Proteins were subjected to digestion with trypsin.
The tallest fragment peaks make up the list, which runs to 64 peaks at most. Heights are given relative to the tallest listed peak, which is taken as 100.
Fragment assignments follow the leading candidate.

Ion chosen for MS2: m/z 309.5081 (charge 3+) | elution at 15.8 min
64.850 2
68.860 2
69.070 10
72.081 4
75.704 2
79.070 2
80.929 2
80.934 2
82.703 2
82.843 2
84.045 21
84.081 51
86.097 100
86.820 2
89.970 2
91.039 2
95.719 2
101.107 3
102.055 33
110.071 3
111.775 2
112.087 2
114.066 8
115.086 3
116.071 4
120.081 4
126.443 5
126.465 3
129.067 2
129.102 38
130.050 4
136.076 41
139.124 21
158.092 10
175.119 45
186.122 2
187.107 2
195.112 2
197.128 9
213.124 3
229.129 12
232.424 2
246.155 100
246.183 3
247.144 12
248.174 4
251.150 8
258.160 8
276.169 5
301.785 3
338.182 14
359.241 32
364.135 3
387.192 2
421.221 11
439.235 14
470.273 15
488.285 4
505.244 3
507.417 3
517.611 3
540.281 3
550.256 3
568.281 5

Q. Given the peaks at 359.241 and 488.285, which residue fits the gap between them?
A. Subtraction gives 129.044, which matches the residue mass of glutamate (E) (129.043).

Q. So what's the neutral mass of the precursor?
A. 925.502 Da, where the mass equals 3 times (m/z − 1.00728).

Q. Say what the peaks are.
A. 84.045 is Imm-E-H2O, 84.081 is Imm-K-NH3, 86.097 is Imm-L/I, 101.107 is a(1), 102.055 is Imm-E, 112.087 is Imm-R-NH3, 120.081 is Imm-F, 136.076 is Imm-Y, 158.092 is y(1)-NH3, 175.119 is y(1), 229.129 is y(2)-NH3, 246.155 is y(2), 248.174 is a(2), 258.160 is b(2)-H2O, 276.169 is b(2), 359.241 is y(3), 421.221 is b(3)-H2O, 439.235 is b(3), 470.273 is y(4)-H2O, 488.285 is y(4), 540.281 is a(4), 550.256 is b(4)-H2O, 568.281 is b(4)

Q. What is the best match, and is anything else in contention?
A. KFYEIAR [99%]

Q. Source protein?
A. PX domain-containing protein (SMACR_01604, A0A8S9A2C1), residues 459 to 465.

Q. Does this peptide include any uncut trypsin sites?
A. Missed after K1; count 1.

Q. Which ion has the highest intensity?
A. The ion Imm-L/I gives the peak at m/z 86.097; it corresponds to the immonium ion of leucine or isoleucine.

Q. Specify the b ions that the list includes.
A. b2, b3 and b4.